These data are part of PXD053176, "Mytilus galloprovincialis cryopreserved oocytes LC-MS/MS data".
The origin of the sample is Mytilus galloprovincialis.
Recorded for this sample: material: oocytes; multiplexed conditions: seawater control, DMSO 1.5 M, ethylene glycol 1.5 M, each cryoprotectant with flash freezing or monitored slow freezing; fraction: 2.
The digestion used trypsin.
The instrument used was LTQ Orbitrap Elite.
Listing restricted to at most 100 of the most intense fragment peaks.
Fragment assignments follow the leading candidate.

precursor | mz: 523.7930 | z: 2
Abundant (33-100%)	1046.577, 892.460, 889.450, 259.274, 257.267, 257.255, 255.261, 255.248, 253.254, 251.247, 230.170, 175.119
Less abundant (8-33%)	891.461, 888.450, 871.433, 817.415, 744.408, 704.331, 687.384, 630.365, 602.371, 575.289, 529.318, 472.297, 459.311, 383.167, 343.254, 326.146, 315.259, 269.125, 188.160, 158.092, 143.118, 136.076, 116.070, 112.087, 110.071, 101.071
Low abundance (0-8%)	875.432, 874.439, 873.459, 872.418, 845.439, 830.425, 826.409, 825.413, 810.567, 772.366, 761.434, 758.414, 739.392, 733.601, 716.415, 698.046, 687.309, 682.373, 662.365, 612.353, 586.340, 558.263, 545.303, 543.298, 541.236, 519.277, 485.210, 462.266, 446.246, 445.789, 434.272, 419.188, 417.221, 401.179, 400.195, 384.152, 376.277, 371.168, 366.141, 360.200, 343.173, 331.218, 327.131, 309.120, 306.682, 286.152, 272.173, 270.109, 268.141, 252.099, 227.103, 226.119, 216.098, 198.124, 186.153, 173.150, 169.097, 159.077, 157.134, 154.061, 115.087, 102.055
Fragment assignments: 101.071 is imm(Q), 102.055 is imm(E), 112.087 is imm(R-17), 158.092 is y1-17, 175.119 is y1, 216.098 is internal-GTG, 230.170 is whole tag, 286.152 is y2-17, 315.259 is a1, 343.173 is y3-17, 343.254 is b1, 360.200 is y3, 400.195 is y4-17, 417.221 is y4, 472.297 is b2, 529.318 is b3, 558.263 is y6-17, 575.289 is y6, 602.371 is a4, 612.353 is b4-18, 630.365 is b4, 687.309 is y7-17, 687.384 is b5, 704.331 is y7, 716.415 is a6, 744.408 is b6, 1046.577 is p
Ranking:
1. (tmt)-IEGTGGQR, probability 0.99
Mods: a TMT 6/10/11-plex tag on the N-terminus
Formula: C40[13C]4H76N13[15N]O15
Calculated mass: 1045.5719 Da
Precursor error: -0.4 ppm
Share of listed intensity explained: 32%
Backbone bonds with an ion: 7 of 7
Precursor neutral mass: 1045.571 Da